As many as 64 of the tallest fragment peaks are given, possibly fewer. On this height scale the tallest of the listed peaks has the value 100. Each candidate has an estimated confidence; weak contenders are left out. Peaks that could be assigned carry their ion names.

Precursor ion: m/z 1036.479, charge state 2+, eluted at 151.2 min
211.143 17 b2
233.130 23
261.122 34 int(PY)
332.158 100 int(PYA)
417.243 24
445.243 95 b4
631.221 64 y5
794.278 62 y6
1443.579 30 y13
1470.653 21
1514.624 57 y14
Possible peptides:
  LPYAIAGSGSTFIYGYC(mmts)DK | 90%
Theoretical neutral mass: 2070.9431 Da; Explained intensity: 87%; Bond coverage: 6 of 18; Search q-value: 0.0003; Protein match: Proteasome subunit beta type-1 (PRE3, P38624); Neutral mass: 2070.943 Da

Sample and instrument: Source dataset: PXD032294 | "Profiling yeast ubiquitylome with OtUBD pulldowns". The sample was prepared from Saccharomyces cerevisiae. Conditions of this sample: material: whole cell lysate, affinity pulldown eluate; medium: YPD; time: mid-exponential phase. Digestion enzyme: trypsin. Acquisition instrument: Q Exactive.